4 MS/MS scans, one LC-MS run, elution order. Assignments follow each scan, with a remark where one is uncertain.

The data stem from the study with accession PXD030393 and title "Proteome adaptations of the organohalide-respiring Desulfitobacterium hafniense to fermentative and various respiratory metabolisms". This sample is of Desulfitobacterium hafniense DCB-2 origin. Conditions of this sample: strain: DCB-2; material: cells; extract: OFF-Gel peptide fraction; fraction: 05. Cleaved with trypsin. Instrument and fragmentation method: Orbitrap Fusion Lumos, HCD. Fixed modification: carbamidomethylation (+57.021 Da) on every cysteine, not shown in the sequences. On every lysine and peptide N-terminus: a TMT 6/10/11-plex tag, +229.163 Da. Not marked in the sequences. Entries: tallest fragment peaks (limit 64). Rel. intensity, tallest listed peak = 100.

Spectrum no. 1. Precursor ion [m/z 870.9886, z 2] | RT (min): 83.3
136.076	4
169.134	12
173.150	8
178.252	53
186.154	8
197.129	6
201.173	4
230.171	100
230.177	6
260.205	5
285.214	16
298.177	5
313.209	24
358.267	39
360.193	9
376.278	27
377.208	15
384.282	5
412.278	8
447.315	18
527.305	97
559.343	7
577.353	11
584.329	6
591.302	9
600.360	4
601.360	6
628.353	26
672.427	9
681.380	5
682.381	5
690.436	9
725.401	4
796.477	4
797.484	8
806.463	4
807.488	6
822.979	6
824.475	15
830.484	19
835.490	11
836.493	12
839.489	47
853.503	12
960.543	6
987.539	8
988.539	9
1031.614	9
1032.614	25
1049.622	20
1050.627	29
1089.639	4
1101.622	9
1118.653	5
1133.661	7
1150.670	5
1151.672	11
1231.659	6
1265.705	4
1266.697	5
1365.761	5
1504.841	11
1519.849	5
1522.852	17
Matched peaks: no assignments
Top hit: none found
Precursor neutral mass: 1739.963 Da

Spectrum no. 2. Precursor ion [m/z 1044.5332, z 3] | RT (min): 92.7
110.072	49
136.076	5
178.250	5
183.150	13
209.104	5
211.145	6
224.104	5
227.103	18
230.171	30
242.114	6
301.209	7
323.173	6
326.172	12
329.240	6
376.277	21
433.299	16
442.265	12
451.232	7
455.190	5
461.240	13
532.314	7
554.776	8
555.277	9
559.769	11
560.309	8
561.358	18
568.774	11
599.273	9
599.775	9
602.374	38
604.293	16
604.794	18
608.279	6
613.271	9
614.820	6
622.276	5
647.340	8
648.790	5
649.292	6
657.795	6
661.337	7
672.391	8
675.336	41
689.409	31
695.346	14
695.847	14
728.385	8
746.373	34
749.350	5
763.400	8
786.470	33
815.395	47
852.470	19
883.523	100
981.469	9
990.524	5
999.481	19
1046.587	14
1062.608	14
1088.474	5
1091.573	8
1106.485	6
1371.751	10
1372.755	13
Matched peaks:
| m/z | ion |
|---|---|
| 376.277 | y1 +K |
| 433.299 | y2 +G |
| 561.358 | y3 +Q |
| 786.470 | y5 +PQ |
| 883.523 | y6 +P |
| 442.265 | y6^2 |
| 1046.587 | y7 +Y |
| 1371.751 | y10 +PEV |
| 301.209 | b1 +A |
| 461.240 | b2 +C |
| 560.309 | b3 +V |
| 675.336 | b4 +D |
| 746.373 | b5 +A |
| 1106.485 | b8 +CP(ox)S |
| 622.276 | b9^2 +H |
| 657.795 | b10^2 +A |
| 672.391 | y4-NH3 |
| 1088.474 | b8-H2O |
| 613.271 | b9-H2O^2 |
| 648.790 | b10-H2O^2 |
| 532.314 | a3 |
| 647.340 | a4 |
| 209.104 | internal-HA |
| 227.103 | internal-PE |
| 323.173 | internal-PPQ |
| 326.172 | internal-VPE |
| 451.232 | internal-PPQQ |
| 110.072 | immonium H |
| 136.076 | immonium Y |
| 230.171 | cleaved tag |
| 649.292 | b10-H2O^2+i |
| 1372.755 | y10+i |
Top hit: ACVDACP(ox)SHAISFVPEVYPPQQGK - 75%
Precursor neutral mass: 3130.578 Da

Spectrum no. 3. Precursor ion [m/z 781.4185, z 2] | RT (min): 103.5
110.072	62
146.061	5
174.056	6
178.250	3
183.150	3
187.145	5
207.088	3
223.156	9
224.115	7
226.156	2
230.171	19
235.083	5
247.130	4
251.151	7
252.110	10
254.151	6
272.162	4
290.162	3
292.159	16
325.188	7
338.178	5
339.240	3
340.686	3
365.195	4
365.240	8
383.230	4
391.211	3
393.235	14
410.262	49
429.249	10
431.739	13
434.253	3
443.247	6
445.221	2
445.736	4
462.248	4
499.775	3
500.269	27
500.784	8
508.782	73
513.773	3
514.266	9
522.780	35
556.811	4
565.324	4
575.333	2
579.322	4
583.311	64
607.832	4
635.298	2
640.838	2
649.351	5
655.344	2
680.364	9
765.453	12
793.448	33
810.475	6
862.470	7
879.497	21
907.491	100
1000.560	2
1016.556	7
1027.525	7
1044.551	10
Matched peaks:
| m/z | ion |
|---|---|
| 247.130 | y2 +ID |
| 655.344 | y6 |
| 393.235 | b1 +Y |
| 583.311 | b2 +W(kyn) |
| 680.364 | b3 +P |
| 793.448 | b4 +L |
| 907.491 | b5 +N |
| 1044.551 | b6 +H |
| 522.780 | b6^2 |
| 579.322 | b7^2 +I |
| 607.832 | b8^2 +G |
| 500.269 | y5-H2O |
| 1027.525 | b6-NH3 |
| 513.773 | b6-H2O^2 |
| 514.266 | b6-NH3^2 |
| 649.351 | b9-H2O^2 |
| 365.240 | a1 |
| 765.453 | a4 |
| 879.497 | a5 |
| 1016.556 | a6 |
| 223.156 | internal-HI-CO |
| 224.115 | internal-NH-CO |
| 251.151 | internal-HI |
| 252.110 | internal-NH |
| 254.151 | internal-IGT-H2O |
| 272.162 | internal-IGT |
| 325.188 | internal-PLN |
| 365.195 | internal-LNH |
| 462.248 | internal-PLNH |
| 575.333 | internal-PLNHI |
| 110.072 | immonium H |
| 230.171 | cleaved tag |
Top hit: YW(kyn)PLNHIGTID - 90%
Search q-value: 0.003; Precursor neutral mass: 1560.822 Da; Stretches of unproven order: I10-D11

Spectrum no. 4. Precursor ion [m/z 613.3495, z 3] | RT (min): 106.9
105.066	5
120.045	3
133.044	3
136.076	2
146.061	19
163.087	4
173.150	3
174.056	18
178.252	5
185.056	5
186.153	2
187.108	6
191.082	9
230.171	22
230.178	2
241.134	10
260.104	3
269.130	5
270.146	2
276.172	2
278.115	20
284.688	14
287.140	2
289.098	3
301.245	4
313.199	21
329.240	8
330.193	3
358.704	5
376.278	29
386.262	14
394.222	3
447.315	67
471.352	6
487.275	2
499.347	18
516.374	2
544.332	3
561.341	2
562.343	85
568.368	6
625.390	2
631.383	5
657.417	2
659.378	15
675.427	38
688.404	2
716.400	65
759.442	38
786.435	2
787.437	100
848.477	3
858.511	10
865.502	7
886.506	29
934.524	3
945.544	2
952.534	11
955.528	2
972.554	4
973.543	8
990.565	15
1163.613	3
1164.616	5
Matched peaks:
| m/z | ion |
|---|---|
| 376.278 | y1 +K |
| 447.315 | y2 +A |
| 562.343 | y3 +D |
| 675.427 | y4 +L |
| 865.502 | y5 +W(kyn) |
| 952.534 | y6 +S |
| 329.240 | b1 +V |
| 386.262 | b2 +G |
| 499.347 | b3 +L |
| 659.378 | b4 +C |
| 716.400 | b5 +G |
| 787.437 | b6 +A |
| 886.506 | b7 +V |
| 973.543 | b8 +S |
| 1163.613 | b9 +W(kyn) |
| 544.332 | y3-H2O |
| 657.417 | y4-H2O |
| 848.477 | y5-NH3 |
| 934.524 | y6-H2O |
| 955.528 | b8-H2O |
| 301.245 | a1 |
| 471.352 | a3 |
| 631.383 | a4 |
| 688.404 | a5 |
| 759.442 | a6 |
| 858.511 | a7 |
| 945.544 | a8 |
| 187.108 | internal-VS |
| 260.104 | internal-SW(kyn)-H2O |
| 278.115 | internal-SW(kyn) |
| 289.098 | internal-CGA |
| 133.044 | immonium C(cam) |
| 230.171 | cleaved tag |
Top hit: VGLCGAVSW(kyn)LDAK - 90%
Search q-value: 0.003; Precursor neutral mass: 1837.027 Da; Stretches of unproven order: none